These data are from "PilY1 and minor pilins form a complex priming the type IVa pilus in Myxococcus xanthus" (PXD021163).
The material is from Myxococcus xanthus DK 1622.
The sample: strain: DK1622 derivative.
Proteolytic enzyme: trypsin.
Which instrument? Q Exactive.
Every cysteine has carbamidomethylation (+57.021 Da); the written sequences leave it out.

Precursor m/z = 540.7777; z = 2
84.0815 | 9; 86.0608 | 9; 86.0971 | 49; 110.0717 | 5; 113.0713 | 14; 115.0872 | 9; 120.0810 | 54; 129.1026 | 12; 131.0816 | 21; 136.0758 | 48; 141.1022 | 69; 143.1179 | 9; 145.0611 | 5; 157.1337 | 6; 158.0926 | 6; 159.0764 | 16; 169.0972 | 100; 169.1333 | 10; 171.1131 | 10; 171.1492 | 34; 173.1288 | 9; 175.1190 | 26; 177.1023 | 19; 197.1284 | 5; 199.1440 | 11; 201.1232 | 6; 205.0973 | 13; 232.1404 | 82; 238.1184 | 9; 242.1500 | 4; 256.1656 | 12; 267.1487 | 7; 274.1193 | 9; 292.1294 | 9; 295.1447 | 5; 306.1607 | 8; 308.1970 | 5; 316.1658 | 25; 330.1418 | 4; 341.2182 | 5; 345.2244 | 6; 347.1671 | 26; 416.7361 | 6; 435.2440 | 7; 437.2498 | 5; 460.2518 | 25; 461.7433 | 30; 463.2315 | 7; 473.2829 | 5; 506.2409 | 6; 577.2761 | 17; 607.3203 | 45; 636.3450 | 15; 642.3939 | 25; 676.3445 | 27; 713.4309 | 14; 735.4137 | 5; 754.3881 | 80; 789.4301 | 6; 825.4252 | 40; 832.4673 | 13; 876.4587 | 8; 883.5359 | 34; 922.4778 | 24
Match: GFSIVAAEMR 70% / GFSLVAAEMR 30%
The sequence fits with Ile and with Leu.
Precursor neutral mass: 1079.541 Da
Annotation, assuming the first: 86.0971 = imm L/I; 120.0810 = imm F; 158.0926 = y1-NH3; 175.1190 = y1; 177.1023 = a2; 205.0973 = b2; 242.1500 = int. VAA; 274.1193 = b3-H2O; 292.1294 = b3; 306.1607 = y2; 506.2409 = y4; 577.2761 = y5; 676.3445 = y6; 789.4301 = y7; 876.4587 = y8
Probable co-eluting peptide: SGSPPLSYPVYQGIR (3+, m/z 540.95): 145.0611 = b2; 345.2244 = y3; 473.2829 = y4; 636.3450 = y5; 735.4137 = y6; 832.4673 = y7